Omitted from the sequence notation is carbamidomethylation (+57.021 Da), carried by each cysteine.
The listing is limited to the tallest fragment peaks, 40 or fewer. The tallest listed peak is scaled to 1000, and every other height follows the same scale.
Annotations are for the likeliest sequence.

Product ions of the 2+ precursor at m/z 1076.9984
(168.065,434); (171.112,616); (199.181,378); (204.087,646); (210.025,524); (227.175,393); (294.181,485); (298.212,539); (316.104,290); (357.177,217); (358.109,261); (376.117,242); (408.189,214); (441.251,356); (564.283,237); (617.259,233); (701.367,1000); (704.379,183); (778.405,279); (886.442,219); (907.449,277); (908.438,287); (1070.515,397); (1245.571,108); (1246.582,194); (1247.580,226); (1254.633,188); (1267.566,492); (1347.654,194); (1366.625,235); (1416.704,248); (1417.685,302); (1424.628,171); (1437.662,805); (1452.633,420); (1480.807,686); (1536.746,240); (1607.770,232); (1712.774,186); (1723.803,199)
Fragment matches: none
Call: unknown

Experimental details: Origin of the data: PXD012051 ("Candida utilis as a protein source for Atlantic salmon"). The origin of the sample is Salmo salar. Sample details: material: blood plasma. Digestion: trypsin. Run on Q Exactive.